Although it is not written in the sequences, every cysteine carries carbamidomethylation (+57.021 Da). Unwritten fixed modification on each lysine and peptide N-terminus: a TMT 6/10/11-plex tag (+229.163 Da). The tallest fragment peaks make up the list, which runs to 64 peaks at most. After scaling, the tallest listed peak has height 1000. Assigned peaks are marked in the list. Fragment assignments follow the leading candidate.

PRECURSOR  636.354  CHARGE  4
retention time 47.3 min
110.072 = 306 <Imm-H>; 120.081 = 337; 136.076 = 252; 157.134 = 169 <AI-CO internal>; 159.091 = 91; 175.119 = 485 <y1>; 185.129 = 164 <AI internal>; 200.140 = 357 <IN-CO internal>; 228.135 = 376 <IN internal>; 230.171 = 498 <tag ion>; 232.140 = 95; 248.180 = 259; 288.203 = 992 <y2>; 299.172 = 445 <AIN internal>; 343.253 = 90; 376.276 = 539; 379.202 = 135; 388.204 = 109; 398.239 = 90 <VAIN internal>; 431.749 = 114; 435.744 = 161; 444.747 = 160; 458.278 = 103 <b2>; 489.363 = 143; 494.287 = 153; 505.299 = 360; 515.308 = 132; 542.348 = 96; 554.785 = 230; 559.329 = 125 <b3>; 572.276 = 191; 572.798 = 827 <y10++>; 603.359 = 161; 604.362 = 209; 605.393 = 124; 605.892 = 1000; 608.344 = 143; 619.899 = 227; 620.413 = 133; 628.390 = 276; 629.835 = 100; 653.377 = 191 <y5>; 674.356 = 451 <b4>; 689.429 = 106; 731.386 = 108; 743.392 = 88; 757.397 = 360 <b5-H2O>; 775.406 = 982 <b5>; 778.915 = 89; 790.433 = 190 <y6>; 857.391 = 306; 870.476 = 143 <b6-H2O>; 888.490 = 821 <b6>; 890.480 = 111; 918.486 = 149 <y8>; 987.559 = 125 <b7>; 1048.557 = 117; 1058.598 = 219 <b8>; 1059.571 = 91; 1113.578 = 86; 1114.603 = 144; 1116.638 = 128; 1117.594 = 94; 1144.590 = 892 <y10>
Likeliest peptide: DITDTLVAINIPEGAHHLDLR (prob. 0.99)
Formula: C109[13C]4H185N30[15N]O35; Calculated monoisotopic mass: 2541.3754 Da; Cleavages seen: 13 of 20; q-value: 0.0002; Neutral mass: 2541.387 Da; Stretches of unproven order: D1-I2, I9-I11, P12-E13, G14-A15, H17-D19

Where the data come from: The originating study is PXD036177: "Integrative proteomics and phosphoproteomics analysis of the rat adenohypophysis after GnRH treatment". Organism: Rattus norvegicus. Sample conditions: material: adenohypophysis; multiplexed conditions: negative control and GnRH (gonadorelin) treated. Peptides were generated by digestion with trypsin. The peptide ions were fragmented by HCD; the mass spectrometer was Q Exactive HF.